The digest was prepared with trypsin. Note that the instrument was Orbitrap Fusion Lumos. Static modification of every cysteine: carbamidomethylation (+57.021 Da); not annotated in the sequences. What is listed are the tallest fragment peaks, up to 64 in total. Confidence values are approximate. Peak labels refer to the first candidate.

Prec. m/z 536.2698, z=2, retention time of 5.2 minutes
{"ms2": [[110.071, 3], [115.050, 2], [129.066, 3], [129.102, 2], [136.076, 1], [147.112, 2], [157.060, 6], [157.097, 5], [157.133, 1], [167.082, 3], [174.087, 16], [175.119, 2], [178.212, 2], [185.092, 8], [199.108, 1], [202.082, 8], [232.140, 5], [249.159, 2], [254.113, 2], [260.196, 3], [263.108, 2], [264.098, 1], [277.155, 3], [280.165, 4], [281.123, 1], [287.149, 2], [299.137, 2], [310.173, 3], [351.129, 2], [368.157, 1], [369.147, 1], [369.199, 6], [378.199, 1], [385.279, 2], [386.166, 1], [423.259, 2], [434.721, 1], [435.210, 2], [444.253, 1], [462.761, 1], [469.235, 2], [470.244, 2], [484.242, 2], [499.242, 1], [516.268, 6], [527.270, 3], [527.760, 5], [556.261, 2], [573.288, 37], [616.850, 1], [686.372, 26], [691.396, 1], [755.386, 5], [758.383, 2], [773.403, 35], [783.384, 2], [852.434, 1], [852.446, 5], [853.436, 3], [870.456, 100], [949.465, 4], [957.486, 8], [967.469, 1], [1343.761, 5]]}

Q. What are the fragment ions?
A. y1 +R at 175.12; y2 +G at 232.14; y3 +H at 369.20; y4 +F at 516.27; y5 +G at 573.29; y5^2 at 287.15; y6 +L at 686.37; y7 +S at 773.40; y8 +P at 870.46; y9 +S at 957.49; b2 +NS at 202.08; b3 +P at 299.14; b4 +S at 386.17; y5-NH3 at 556.26; y7-H2O at 755.39; y7-H2O^2 at 378.20; y8-H2O at 852.45; y8-NH3 at 853.44; y9-H2O^2 at 470.24; b3-H2O at 281.12; b4-H2O at 368.16; a2 at 174.09; parent-NH3^2 at 527.76; int SP-CO at 157.10; int SP-H2O at 167.08; int SP at 185.09; immonium H at 110.07

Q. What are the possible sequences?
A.
1) NSPSLGFHGR (high)

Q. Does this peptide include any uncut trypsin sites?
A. There are none.

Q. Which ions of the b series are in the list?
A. b2, b3 and b4.

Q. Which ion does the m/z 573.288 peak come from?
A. The peak at m/z 573.288 belongs to y5, i.e. the last 5 residues (GFHGR), charge 1+.

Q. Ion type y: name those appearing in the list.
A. y1, y2, y3, y4, y5, y6, y7, y8 and y9.